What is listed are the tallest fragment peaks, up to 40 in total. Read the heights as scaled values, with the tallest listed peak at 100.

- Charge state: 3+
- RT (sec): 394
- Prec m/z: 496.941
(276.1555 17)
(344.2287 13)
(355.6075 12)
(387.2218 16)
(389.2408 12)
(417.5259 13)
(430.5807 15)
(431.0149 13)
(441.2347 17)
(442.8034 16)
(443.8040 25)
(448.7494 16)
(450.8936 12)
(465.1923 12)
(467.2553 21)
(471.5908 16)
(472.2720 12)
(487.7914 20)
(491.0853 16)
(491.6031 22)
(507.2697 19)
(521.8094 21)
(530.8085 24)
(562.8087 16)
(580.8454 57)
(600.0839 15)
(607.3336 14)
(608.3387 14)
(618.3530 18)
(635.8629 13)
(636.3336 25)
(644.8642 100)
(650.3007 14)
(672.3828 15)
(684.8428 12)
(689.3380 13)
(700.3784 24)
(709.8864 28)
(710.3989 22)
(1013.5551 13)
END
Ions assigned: y2 at 276.1555, y3 at 389.2408, b10(2+) at 507.2697, y10-H2O(2+) at 521.8094, y10(2+) at 530.8085, b12(2+) at 607.3336, y6 at 618.3530, y12-H2O(2+) at 635.8629, y12(2+) at 644.8642, y13-H2O(2+) at 700.3784, b10 at 1013.5551
Proposed peptides: {"AEEVKRSAAASLEK": "fairly confident, 90%"}
Chemical formula: C62H109N19O23
Intensity explained: 35%
Backbone bonds with an ion: 6 of 13

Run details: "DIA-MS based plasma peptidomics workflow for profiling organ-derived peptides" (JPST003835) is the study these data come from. The sample under study is from Mus musculus. The sample: material: muscle; extract: endogenous peptide extract. Note that the peptides were measured with no protease digestion. Acquisition instrument: timsTOF HT.